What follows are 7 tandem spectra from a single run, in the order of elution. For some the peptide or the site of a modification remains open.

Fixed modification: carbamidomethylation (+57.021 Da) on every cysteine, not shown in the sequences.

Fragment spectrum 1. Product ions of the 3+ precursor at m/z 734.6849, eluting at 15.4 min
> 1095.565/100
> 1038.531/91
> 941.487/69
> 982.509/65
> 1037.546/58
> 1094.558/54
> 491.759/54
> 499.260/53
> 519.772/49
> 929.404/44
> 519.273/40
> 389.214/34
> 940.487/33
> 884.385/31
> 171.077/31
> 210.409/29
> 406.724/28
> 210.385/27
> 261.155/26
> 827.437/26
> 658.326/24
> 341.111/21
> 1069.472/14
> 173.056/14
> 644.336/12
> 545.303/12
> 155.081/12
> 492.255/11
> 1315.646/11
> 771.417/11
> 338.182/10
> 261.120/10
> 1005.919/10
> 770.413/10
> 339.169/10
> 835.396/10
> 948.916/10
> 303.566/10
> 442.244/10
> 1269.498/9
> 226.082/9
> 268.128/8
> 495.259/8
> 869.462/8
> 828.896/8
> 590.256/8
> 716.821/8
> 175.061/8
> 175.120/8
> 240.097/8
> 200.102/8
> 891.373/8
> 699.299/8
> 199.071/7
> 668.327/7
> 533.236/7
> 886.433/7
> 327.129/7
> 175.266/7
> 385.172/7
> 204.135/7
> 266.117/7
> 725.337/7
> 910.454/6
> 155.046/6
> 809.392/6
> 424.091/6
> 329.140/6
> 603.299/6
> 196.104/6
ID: no reliable match
Measured neutral mass: 2201.033 Da

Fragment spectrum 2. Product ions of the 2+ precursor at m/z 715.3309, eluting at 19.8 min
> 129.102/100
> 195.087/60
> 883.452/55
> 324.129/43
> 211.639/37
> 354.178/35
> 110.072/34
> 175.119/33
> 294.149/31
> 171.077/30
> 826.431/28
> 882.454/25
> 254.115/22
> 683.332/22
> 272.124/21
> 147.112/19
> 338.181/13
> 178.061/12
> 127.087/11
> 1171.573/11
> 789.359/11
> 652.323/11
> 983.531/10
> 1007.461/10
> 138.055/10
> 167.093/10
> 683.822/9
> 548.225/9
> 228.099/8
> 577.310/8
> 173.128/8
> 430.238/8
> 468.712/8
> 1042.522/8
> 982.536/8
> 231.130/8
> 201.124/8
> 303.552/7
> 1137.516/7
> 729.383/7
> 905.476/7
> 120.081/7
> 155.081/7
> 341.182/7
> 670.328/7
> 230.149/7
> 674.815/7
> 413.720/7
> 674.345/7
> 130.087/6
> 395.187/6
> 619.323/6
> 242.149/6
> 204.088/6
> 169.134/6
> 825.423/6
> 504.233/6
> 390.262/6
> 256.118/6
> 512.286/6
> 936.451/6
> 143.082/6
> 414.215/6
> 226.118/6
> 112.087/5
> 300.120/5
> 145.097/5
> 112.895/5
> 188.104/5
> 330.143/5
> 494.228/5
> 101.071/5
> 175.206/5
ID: GHEHSIQFAEM(ox)K
Chance of being right: 99%
Elemental formula: C61H92N18O20S | Precursor error: +1.2 ppm | Measured neutral mass: 1428.647 Da | Residues the ladder does not order: G1-H2, H4-S5, I6-Q7
Peak assignments: 101.071 is imm. Q, 110.072 is imm. H, 120.081 is imm. F, 129.102 is y1-H2O, 130.087 is y1-NH3, 147.112 is y1, 167.093 is a2, 195.087 is b2, 230.149 is y2-CH4SO, 294.149 is y2, 324.129 is b3, 338.181 is internal-HSI, 395.187 is b7(2+), 468.712 is b8(2+), 494.228 is y4, 504.233 is b9(2+), 548.225 is b5, 683.332 is precursor-CH4SO(2+), 789.359 is b7, 882.454 is y7, 905.476 is y8-CH4SO, 936.451 is b8, 1007.461 is b9, 1171.573 is y10-CH4SO

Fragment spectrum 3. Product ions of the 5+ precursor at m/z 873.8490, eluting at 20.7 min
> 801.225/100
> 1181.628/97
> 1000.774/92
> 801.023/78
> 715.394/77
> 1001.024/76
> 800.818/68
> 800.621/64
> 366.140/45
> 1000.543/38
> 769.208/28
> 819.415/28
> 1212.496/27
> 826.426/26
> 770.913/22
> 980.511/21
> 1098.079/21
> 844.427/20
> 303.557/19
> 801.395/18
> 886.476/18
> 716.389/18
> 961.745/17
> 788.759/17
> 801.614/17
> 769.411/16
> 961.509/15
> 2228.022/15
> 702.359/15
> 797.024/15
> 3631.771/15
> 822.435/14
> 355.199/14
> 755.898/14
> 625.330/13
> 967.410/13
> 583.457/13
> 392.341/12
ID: not identified
Measured neutral mass: 4364.209 Da

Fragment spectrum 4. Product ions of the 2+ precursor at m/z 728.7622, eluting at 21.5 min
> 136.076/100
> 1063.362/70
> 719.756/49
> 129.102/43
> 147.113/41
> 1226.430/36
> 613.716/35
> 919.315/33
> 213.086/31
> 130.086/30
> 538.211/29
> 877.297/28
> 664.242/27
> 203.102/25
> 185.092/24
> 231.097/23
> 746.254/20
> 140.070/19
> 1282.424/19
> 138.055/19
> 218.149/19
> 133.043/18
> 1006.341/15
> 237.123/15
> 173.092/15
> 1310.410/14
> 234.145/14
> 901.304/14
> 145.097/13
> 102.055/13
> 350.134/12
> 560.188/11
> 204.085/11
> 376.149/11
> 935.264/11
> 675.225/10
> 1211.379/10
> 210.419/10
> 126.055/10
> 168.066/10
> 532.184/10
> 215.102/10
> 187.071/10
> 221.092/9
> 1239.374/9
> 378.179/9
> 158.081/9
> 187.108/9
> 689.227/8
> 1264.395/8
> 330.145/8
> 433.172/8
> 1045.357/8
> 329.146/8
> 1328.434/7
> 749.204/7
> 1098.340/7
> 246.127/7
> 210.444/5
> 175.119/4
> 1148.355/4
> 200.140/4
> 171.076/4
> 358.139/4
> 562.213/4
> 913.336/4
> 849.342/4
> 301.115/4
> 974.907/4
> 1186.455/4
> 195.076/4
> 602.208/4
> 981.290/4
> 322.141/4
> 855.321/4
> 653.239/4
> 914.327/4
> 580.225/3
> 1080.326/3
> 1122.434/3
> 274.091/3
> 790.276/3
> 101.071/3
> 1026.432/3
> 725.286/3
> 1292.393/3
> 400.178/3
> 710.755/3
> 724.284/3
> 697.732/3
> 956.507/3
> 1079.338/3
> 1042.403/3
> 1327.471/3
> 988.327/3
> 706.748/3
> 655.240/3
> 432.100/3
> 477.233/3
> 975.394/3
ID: unknown
Measured neutral mass: 1455.510 Da

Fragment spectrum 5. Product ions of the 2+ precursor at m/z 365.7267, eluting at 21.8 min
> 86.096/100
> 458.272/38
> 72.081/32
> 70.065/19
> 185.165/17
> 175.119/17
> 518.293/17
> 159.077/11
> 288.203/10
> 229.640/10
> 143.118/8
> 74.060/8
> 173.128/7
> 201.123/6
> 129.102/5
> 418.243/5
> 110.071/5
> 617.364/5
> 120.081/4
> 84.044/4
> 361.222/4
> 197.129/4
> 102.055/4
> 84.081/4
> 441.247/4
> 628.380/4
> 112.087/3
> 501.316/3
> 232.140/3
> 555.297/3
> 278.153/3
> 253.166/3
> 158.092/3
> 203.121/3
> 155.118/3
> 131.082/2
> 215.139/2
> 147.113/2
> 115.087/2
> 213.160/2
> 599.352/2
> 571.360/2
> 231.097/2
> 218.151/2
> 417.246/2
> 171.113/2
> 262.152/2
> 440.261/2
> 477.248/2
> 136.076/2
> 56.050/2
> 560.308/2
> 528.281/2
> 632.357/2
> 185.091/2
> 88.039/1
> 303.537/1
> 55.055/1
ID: TLNAIAK
Chance of being right: 30%
Measured neutral mass: 729.439 Da
Peak assignments: 74.060 is a1, 84.081 is imm. K-NH3, 86.096 is imm. L/I, 129.102 is y1-H2O, 147.113 is y1, 197.129 is b2-H2O, 201.123 is y2-NH3, 215.139 is b2, 218.151 is y2

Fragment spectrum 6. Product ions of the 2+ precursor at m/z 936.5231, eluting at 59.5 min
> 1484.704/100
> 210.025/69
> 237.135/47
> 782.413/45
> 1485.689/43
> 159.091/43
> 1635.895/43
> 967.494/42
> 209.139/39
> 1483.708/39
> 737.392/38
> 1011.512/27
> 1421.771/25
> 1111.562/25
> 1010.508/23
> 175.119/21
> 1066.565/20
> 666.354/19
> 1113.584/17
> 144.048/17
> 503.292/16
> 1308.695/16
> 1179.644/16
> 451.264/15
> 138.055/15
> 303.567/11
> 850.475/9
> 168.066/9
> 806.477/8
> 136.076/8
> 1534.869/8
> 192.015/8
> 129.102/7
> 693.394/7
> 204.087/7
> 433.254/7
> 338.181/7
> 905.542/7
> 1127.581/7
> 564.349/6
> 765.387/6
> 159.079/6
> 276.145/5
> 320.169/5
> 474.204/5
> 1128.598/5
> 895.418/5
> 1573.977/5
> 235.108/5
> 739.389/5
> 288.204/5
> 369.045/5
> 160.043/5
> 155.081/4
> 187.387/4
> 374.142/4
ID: HVTIIELVGQPPQEVGR
Chance of being right: 99%
Elemental formula: C83H138N24O25 | Precursor error: +2.8 ppm | Measured neutral mass: 1871.032 Da | Residues the ladder does not order: H1-V2, G9-Q10, P11-G16
Peak assignments: 175.119 is y1, 209.139 is a2, 237.135 is b2, 320.169 is b3-H2O, 338.181 is b3, 433.254 is b4-H2O, 451.264 is b4, 564.349 is b5, 693.394 is b6, 765.387 is y7-NH3, 782.413 is y7, 806.477 is b7, 905.542 is b8, 967.494 is y9, 1066.565 is y10, 1179.644 is y11, 1308.695 is y12, 1421.771 is y13, 1534.869 is y14, 1635.895 is y15

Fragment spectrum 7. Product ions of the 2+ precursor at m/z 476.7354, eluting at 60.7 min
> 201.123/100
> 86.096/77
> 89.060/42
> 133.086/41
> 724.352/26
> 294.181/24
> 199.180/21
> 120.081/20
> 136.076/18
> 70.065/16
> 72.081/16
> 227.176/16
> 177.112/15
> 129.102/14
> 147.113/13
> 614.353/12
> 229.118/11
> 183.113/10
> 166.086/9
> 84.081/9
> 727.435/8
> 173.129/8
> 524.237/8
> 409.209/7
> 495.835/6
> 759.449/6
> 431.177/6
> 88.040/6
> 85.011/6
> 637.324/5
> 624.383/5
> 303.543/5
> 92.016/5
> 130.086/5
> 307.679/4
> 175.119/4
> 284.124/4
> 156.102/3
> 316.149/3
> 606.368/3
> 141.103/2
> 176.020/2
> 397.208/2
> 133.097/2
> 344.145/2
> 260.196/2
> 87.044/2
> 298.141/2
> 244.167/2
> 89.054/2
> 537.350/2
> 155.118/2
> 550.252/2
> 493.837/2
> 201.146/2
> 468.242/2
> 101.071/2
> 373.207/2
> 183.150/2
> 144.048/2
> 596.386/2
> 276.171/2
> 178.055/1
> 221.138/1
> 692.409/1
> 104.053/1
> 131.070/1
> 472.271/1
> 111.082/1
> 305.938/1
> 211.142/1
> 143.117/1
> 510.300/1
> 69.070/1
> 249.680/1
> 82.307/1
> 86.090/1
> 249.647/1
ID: DLSLDDFK
Chance of being right: 99%
Elemental formula: C42H65N9O16 | Precursor error: +1.4 ppm | Measured neutral mass: 951.456 Da | Residues the ladder does not order: D1-L2
Peak assignments: 84.081 is imm. K-NH3, 86.096 is imm. L/I, 88.040 is a1, 120.081 is imm. F, 129.102 is y1-H2O, 130.086 is y1-NH3, 147.113 is y1, 201.123 is a2, 229.118 is b2, 276.171 is y2-H2O, 294.181 is y2, 298.141 is b3-H2O, 316.149 is b3, 344.145 is internal-LDD, 409.209 is y3, 431.177 is internal-SLDD, 524.237 is y4, 637.324 is y5, 724.352 is y6

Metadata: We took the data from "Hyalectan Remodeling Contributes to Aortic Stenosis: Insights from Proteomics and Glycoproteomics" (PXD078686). Organism: Homo sapiens. Human aortic valve leaflets from heart transplant donors (controls) and from patients with calcific aortic valve disease, the latter split into noncalcified and calcified regions, were profiled by extracellular matrix proteomics to study hyalectan remodelling. This dataset holds the guanidine hydrochloride (core matrisome) extracts. Experimental condition: material: aortic valve leaflet; extract: 4 M guanidine hydrochloride extract (core matrisome), deglycosylated. Protease used: trypsin. Fragmentation: HCD; instrument: Q Exactive HF.